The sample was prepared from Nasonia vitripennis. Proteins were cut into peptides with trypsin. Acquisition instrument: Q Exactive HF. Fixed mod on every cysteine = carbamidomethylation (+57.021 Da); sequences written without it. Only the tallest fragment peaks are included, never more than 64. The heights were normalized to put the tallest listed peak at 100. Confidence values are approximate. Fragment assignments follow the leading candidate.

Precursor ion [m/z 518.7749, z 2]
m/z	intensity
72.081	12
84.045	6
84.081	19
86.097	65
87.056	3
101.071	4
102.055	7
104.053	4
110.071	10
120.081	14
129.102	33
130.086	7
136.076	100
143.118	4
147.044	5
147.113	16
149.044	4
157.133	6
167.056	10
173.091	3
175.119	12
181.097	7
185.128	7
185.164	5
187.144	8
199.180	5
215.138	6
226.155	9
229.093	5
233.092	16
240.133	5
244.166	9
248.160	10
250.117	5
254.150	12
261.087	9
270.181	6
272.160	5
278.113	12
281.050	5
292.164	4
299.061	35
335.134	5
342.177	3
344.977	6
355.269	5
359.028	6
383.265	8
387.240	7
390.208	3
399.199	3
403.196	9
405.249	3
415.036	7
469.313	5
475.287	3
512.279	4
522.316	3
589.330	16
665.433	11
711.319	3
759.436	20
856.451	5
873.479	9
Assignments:
- 84.08: K-NH3 immonium
- 86.10: L/I immonium
- 87.06: N immonium
- 129.10: y1-H2O
- 130.09: y1-NH3
- 136.08: Y immonium
- 147.11: y1
- 187.14: internal IT-CO
- 215.14: internal IT
- 229.09: internal NN
- 248.16: y2
- 250.12: a2
- 261.09: b2-NH3
- 278.11: b2
- 335.13: b3
- 342.18: internal INN
- 399.20: internal NGIN
- 475.29: y4
- 589.33: y5
- 759.44: y7
- 856.45: y8-NH3
- 873.48: y8
Top candidate: YNGINNITK
Estimated confidence: 99%
Chemical formula: C45H73N13O15 | Calculated mass: 1035.5349 Da | From protein: Actin-related protein 3 (100124233, A0A7M7HC94) | Protein's organism: Nasonia vitripennis | Stretches of unproven order: N6-I7